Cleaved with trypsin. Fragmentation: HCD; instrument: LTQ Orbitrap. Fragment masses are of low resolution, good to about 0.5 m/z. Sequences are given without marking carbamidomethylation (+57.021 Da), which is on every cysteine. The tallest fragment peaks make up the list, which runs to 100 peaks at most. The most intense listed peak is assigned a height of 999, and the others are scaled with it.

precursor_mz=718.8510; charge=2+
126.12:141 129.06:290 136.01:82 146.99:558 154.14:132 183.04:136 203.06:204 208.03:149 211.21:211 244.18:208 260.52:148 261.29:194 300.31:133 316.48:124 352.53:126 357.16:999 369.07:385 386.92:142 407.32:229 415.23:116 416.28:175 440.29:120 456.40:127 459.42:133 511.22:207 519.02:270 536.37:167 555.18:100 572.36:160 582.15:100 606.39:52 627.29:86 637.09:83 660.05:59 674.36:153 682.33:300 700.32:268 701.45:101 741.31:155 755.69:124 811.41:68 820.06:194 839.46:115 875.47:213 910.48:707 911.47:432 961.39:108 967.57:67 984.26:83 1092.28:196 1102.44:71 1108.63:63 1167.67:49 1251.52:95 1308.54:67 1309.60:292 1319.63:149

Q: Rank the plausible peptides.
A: KGNNIVEYSPCR (confidence 99%)

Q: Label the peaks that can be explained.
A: 136.01 is immonium Y, 300.31 is b3, 415.23 is y3-17, 519.02 is y4, 682.33 is y5, 811.41 is y6, 910.48 is y7, 911.47 is y7 isotope, 1102.44 is b10, 1251.52 is y10, 1308.54 is y11